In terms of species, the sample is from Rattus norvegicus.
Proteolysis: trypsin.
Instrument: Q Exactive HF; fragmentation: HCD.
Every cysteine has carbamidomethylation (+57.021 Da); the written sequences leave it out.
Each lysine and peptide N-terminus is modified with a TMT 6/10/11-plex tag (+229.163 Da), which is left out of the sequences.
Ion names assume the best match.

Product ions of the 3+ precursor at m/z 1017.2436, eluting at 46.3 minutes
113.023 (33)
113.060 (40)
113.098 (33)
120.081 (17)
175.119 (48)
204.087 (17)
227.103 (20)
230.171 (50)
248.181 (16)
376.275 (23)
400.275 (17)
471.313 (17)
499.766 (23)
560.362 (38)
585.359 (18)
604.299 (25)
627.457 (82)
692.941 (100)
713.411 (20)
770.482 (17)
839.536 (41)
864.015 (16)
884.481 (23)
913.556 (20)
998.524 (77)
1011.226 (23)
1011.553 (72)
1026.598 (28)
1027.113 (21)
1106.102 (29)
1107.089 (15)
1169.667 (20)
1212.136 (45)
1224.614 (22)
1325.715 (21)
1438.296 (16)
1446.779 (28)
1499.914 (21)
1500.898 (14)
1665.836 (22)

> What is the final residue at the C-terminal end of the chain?
Arginine (R).

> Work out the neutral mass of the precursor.
Taking the proton mass 1.00728 off the m/z and then multiplying by 3 gives 3048.709 Da.

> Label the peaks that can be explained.
y1 (175.119); y5 (627.457); y7 (839.536); y10++ (692.941); y11 (1499.914); y13++ (864.015); y14++ (913.556); y16++ (1026.598); y22++ (1325.715); b2 (400.275); b3 (471.313); b4 (585.359); b5 (713.411); b7 (884.481); b8 (998.524); b10 (1224.614); b14 (1665.836); b17++ (1106.102); b19++ (1212.136); b23++ (1438.296); precursor-H2O+++ (1011.226); precursor-NH3+++ (1011.553); int PE (227.103); whole tag (230.171)

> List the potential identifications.
GLANQGNNPEVQVDTSKPDILILR
Estimated confidence: very high, 99%